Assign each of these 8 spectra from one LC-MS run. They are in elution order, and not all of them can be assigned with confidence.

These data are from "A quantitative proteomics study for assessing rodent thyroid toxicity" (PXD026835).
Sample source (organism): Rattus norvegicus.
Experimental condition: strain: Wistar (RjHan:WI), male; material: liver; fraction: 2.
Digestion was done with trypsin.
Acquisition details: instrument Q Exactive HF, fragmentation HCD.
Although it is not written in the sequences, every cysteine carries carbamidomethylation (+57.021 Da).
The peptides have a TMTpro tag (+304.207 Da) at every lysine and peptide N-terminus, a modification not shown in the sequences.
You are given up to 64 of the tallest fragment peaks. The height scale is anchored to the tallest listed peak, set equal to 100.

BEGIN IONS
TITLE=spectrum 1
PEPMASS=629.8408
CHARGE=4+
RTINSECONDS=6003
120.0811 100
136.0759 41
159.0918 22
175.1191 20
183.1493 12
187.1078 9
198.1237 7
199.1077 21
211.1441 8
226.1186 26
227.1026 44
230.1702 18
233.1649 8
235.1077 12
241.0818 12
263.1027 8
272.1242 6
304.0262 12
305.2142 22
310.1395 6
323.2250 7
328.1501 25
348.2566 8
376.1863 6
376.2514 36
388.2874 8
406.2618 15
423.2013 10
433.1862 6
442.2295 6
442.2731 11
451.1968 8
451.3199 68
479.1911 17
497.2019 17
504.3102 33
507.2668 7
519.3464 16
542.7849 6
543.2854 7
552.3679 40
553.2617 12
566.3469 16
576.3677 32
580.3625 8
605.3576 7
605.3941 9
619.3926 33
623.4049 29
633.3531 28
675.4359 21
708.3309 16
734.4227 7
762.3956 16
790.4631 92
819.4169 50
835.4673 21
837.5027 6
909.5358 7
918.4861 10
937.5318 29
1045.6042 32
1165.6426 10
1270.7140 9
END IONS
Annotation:
- F immonium, 120.0811
- b5, 819.4169
- b1, 376.2514
- b2, 504.3102
- y5, 619.3926
- y9, 1045.6042
- b3, 633.3531
- internal PET, 328.1501
- cleaved tag, 305.2142
- y7, 835.4673
- y1, 175.1191
- b4, 762.3956
- internal PETPQ, 553.2617
- b6, 918.4861
- y11, 1270.7140
- a1, 348.2566
- y6, 734.4227
- a3, 605.3576
- internal PET-H2O, 310.1395
Best candidate: AQEEGVPETPQPLTDAFLLR as its M+1 isotope
Confidence: secure
Modifications: only the fixed ones; Elemental formula: C106[13C]7H180N26[15N]2O36

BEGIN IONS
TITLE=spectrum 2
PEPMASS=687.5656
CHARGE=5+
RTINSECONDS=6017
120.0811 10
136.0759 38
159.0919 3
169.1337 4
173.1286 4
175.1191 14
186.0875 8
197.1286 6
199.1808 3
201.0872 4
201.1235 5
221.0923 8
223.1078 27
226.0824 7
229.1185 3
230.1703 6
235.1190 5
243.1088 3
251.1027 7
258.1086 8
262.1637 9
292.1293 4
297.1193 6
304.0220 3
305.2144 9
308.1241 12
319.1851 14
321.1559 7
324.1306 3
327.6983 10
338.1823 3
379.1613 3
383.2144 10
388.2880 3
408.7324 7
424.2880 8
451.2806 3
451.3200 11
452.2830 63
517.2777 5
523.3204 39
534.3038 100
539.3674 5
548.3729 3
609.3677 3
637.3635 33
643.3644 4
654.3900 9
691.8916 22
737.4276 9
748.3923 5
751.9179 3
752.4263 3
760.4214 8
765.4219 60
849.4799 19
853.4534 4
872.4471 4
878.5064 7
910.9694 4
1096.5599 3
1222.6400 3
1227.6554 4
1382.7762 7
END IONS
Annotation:
- y4, 534.3038
- b1, 452.2830
- b4, 765.4219
- b2, 523.3204
- Y immonium, 136.0759
- b3, 637.3635
- internal SY-CO, 223.1078
- y9 2+, 691.8916
- internal PGFKD, 849.4799
- y1, 175.1191
- internal SYG, 308.1241
- F immonium, 120.0811
- cleaved tag, 305.2144
- a4, 737.4276
- internal AN, 186.0875
- y10 2+, 760.4214
- a1, 424.2880
- internal YG, 221.0923
- internal GAE, 258.1086
- b5, 878.5064
- internal SY, 251.1027
- y9, 1382.7762
- y2-NH3, 321.1559
- internal PV, 197.1286
- y4-NH3, 517.2777
- internal LS, 201.1235
- b4-NH3, 748.3923
- internal HP, 235.1190
- internal YGA, 292.1293
- internal LS-CO, 173.1286
- internal AE, 201.0872
- y12 2+, 853.4534
- y13 2+, 910.9694
- y8 2+, 643.3644
- internal PV-CO, 169.1337
- y2, 338.1823
- internal GFKD, 752.4263
- a3, 609.3677
- internal NQ, 243.1088
- internal SYGA, 379.1613
- internal ADH, 324.1306
- internal LD, 229.1185
Best candidate: FANQILSYGAELDADHPGFKDPVYR as its M+2 isotope
Confidence: secure
Modifications: only the fixed ones; Elemental formula: C145[13C]14H237N35[15N]4O45

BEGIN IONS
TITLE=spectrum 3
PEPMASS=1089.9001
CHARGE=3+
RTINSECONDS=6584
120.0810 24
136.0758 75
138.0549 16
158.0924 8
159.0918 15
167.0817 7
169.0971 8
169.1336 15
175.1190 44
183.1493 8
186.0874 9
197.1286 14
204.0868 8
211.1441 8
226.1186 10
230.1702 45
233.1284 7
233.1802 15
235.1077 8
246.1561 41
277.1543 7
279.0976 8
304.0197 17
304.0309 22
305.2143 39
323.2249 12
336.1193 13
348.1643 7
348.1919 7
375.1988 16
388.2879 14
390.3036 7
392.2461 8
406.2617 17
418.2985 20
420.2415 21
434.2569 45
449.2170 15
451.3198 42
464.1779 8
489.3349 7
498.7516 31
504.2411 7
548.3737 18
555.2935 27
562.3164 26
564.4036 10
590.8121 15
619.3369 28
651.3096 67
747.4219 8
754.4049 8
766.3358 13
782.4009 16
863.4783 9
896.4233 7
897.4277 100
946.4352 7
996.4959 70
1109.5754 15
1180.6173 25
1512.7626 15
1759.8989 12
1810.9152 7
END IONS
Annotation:
- b5, 897.4277
- Y immonium, 136.0758
- b6, 996.4959
- y5, 651.3096
- b1, 434.2569
- y1, 175.1190
- y2, 246.1561
- cleaved tag, 305.2143
- b3, 619.3369
- b2, 562.3164
- b8, 1180.6173
- F immonium, 120.0810
- a1, 406.2617
- b4, 782.4009
- y3, 375.1988
- b7, 1109.5754
- y10, 1512.7626
- y6, 766.3358
- internal GYD, 336.1193
- internal QG, 186.0874
- internal YD, 279.0976
- internal QGYD, 464.1779
- a4, 754.4049
- y1-NH3, 158.0924
- internal AY, 235.1077
- internal IAY, 348.1919
- y4, 504.2411
- y13, 1810.9152
- internal YL, 277.1543
Best candidate: EQGYDVIAYLANIGQKEDFEEAR as its M+1 isotope
Confidence: secure
Modifications: only the fixed ones; Elemental formula: C133[13C]14H226N32[15N]4O47

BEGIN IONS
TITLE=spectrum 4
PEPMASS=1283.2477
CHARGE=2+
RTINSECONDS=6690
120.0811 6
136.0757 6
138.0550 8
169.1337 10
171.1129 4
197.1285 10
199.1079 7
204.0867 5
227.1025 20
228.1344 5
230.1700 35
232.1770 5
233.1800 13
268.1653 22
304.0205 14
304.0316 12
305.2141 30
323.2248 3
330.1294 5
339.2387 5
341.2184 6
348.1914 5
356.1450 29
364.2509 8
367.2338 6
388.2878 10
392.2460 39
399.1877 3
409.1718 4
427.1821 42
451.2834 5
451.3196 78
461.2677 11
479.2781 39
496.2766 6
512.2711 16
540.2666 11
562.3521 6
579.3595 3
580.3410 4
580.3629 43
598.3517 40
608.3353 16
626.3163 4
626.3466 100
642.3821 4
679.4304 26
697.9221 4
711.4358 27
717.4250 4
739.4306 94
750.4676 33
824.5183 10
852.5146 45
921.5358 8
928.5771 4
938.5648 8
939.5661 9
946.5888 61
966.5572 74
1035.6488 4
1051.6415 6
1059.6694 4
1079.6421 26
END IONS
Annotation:
- b3, 626.3466
- b4, 739.4306
- y1, 451.3196
- b6, 966.5572
- y6, 946.5888
- b5, 852.5146
- y2, 580.3629
- internal PEEA, 427.1821
- a3, 598.3517
- b1, 392.2460
- b2, 479.2781
- y4, 750.4676
- cleaved tag, 305.2141
- internal PEE, 356.1450
- a4, 711.4358
- y3, 679.4304
- b7, 1079.6421
- internal PVA, 268.1653
- internal PE, 227.1025
- b3-H2O, 608.3353
- b2-H2O, 461.2677
- internal PEEAI, 540.2666
- internal PV, 197.1285
- internal PV-CO, 169.1337
- a5, 824.5183
- a6 isotope, 939.5661
- a1, 364.2509
- a6, 938.5648
- internal PE-CO, 199.1079
- y2-H2O, 562.3521
- internal PVAV, 367.2338
- a7, 1051.6415
- internal PVAVE, 496.2766
- internal LLN, 341.2184
- F immonium, 120.0811
- internal EEA, 330.1294
- internal LN, 228.1344
- a2, 451.2834
- internal SFL, 348.1914
- y7, 1059.6694
- y6-H2O, 928.5771
- internal VA, 171.1129
Best candidate: SSFLLNLPEEAIPVAVEK as its M+1 isotope
Confidence: secure
Modifications: only the fixed ones; Elemental formula: C106[13C]14H196N22[15N]4O34

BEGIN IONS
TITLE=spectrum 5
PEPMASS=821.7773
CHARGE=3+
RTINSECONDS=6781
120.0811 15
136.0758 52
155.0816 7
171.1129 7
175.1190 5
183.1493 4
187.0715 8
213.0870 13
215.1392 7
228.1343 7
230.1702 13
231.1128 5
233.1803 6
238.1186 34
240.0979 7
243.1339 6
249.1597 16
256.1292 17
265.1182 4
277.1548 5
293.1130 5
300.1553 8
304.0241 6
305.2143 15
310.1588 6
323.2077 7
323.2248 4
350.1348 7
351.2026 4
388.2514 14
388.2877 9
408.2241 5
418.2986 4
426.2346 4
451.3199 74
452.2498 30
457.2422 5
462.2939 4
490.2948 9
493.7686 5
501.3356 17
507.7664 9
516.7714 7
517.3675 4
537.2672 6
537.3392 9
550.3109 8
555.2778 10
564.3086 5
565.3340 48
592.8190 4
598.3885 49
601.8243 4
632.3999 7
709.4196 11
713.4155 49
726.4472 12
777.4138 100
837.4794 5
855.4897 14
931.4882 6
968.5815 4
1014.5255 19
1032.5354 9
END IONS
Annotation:
- b4, 777.4138
- y1, 451.3199
- Y immonium, 136.0758
- y2, 598.3885
- b4-CH4SO, 713.4155
- b2, 565.3340
- internal PGT-H2O, 238.1186
- b1, 452.2498
- b7-H2O, 1014.5255
- b2-CH4SO, 501.3356
- internal PGT, 256.1292
- internal YI-CO, 249.1597
- F immonium, 120.0811
- cleaved tag, 305.2143
- y4, 855.4897
- internal PD, 213.0870
- y3, 726.4472
- y3-NH3, 709.4196
- internal PGTLGE, 555.2778
- b7, 1032.5354
- a2, 537.3392
- internal GE, 187.0715
- internal LGE, 300.1553
- internal PG, 155.0816
- internal GEY, 350.1348
- internal LG, 171.1129
- internal TL, 215.1392
- b6, 931.4882
- internal IE, 243.1339
- internal YI, 277.1548
- y4-H2O, 837.4794
- internal EY, 293.1130
- y5, 968.5815
- internal EY-CO, 265.1182
- internal PGTLG, 426.2346
Best candidate: M[Oxidation]LPDPGTLGEYIEQFK as its M+1 isotope
Confidence: secure
Modifications: oxidation on M1; Elemental formula: C100[13C]14H178N20[15N]4O33S

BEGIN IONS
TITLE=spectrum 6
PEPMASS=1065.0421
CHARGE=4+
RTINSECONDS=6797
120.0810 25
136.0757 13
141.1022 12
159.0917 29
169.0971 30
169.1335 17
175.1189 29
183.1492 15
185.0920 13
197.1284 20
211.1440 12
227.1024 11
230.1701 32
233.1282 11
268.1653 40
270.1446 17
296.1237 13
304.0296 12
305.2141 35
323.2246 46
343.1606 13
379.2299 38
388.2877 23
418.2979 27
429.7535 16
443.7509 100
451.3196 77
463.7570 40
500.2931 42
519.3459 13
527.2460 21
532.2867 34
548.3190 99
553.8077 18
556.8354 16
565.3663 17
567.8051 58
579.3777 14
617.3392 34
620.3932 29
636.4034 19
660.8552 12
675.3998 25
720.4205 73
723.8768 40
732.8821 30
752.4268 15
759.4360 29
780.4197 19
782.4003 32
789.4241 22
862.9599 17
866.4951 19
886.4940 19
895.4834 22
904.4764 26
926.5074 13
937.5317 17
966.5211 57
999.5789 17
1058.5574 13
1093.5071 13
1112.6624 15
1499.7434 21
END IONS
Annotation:
- b5 2+, 443.7509
- y4, 548.3190
- b6 2+, 500.2931
- b4 2+, 379.2299
- cleaved tag, 305.2141
- y1, 175.1189
- b3, 620.3932
- F immonium, 120.0810
- internal PSIND, 527.2460
- b5, 886.4940
- b6, 999.5789
- b7 2+, 556.8354
- b7, 1112.6624
- internal IND, 343.1606
- Y immonium, 136.0757
- b2, 519.3459
Best candidate: TITHELLPSINDIAAVGPESFYATNDHYFADPYLR as its M+2 isotope
Confidence: uncertain

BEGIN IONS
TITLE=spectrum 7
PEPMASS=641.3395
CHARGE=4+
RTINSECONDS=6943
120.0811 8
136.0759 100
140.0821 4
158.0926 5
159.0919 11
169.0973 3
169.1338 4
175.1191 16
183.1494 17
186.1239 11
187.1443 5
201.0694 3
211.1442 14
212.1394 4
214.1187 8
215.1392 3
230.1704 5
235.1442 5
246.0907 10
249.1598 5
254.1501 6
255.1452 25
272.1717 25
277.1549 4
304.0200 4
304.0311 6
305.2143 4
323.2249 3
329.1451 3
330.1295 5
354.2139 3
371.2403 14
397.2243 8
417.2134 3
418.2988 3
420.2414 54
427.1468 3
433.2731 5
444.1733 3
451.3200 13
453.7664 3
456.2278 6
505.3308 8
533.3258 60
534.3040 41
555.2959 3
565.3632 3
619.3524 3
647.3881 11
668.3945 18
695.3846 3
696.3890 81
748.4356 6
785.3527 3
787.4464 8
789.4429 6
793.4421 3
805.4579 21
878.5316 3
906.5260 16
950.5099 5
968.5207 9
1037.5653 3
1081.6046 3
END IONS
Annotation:
- Y immonium, 136.0759
- b3, 696.3890
- b2, 533.3258
- b1, 420.2414
- y4, 534.3040
- y2, 272.1717
- y2-NH3, 255.1452
- y7, 805.4579
- a3, 668.3945
- internal PL-CO, 183.1494
- y1, 175.1191
- b5, 906.5260
- y3, 371.2403
- internal PL, 211.1442
- y5, 647.3881
- y3 2+, 186.1239
- internal MN, 246.0907
- y8, 968.5207
- a2, 505.3308
- internal NV, 214.1187
- y7-H2O, 787.4464
- internal PLMN, 456.2278
- y6, 748.4356
- internal LY-CO, 249.1598
- internal TL-CO, 187.1443
- y8-H2O, 950.5099
- internal VDD, 330.1295
- y1-NH3, 158.0926
- internal LY, 277.1549
- cleaved tag, 305.2143
- internal NVDD, 444.1733
- a5, 878.5316
- b6, 1037.5653
- internal NVD, 329.1451
- internal PLMNV, 555.2959
- y3-NH3, 354.2139
- y9, 1081.6046
- b4, 793.4421
- internal TL, 215.1392
Best candidate: DLYPLMNVDDLYGTLYVPR as its M+1 isotope
Confidence: secure
Modifications: only the fixed ones; Elemental formula: C112[13C]7H182N24[15N]2O34S

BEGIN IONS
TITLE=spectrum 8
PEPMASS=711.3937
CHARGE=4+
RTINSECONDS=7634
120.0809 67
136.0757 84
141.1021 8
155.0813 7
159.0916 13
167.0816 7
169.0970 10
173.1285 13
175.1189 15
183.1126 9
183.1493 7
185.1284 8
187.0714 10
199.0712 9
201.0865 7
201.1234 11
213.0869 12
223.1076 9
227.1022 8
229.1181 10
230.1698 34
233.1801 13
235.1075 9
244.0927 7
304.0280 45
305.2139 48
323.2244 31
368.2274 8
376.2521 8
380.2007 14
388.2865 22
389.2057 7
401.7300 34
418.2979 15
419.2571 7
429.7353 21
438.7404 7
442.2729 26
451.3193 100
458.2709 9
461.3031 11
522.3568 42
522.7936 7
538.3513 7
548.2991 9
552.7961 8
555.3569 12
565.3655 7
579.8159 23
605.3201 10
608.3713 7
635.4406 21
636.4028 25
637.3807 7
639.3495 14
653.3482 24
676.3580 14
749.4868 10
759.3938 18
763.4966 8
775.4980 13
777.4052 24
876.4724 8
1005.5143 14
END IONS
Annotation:
- y1, 451.3193
- cleaved tag, 305.2139
- y2, 522.3568
- b5, 777.4052
- y3, 635.4406
- b5-H2O, 759.3938
- b7, 1005.5143
- b4, 676.3580
- b3, 605.3201
- b2, 548.2991
- b6, 876.4724
- y4, 763.4966
- b1, 419.2571
Best candidate: NEGATVEVVGEM[Oxidation]LDEAIQLAK as its M+2 isotope
Confidence: probable
Modifications: oxidation on M12; Elemental formula: C110[13C]14H208N26[15N]4O42S